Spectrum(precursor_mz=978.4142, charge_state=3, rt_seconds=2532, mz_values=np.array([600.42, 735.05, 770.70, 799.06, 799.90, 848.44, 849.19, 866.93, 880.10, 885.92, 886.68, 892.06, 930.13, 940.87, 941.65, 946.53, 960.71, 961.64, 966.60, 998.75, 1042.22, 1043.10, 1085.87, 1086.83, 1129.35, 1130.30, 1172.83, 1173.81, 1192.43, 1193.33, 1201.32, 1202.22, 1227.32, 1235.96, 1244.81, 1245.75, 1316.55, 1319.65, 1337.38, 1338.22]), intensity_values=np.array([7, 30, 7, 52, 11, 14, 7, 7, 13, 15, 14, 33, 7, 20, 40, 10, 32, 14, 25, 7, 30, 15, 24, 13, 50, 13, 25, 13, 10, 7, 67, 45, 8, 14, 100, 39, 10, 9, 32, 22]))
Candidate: MEGQSGSSSSDGGAVGAGPDRDEYFADAGR (confidence 0.99)
Intensity explained: 50%; Bond coverage: 12 of 29; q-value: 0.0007; From protein: DNA segregation ATPase FtsK/SpoIIIE, S-DNA-T family (SAMN02745229_00058, A0A1M5PPT2); Protein positions: 931-960; Taxon: Butyrivibrio fibrisolvens; Precursor neutral mass: 2932.221 Da; Residues whose order the peaks leave open: M1-Q4, G12-A14, V15-G16, A17-D20, R21-E23, Y24-R30
Ions assigned: 799.06 (y_7); 600.42 (y_10^2+); 770.70 (y_14^2+); 848.44 (y_16^2+); 940.87 (y_19^2+); 998.75 (y_20^2+); 1042.22 (y_21^2+); 1085.87 (y_22^2+); 1129.35 (y_23^2+); 1172.83 (y_24^2+); 1201.32 (y_25^2+); 1244.81 (y_26^2+); 1192.43 (y_25-NH3^2+ or y_25-H2O^2+); 1337.38 (b_15 or y_28^2+); 799.90 (y_7 isotope)

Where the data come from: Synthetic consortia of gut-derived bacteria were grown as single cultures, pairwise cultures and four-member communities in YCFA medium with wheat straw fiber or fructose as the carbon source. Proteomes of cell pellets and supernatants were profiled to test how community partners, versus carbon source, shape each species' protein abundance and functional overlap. Cell pellets sonicated, proteins separated by SDS-PAGE with in-gel digestion, or S-Trap plus basic pH reversed-phase fractionation for pairwise pellets; supernatants enriched with StrataClean beads then gel. C18 nanoLC, CID data-dependent MS/MS on LTQ Orbitrap, Velos Pro or Elite. Sample conditions: medium: YCFA medium. Proteins were cut into peptides with trypsin. Spectra were acquired by CID fragmentation. The fragment scans are low resolution (about ±0.5 m/z).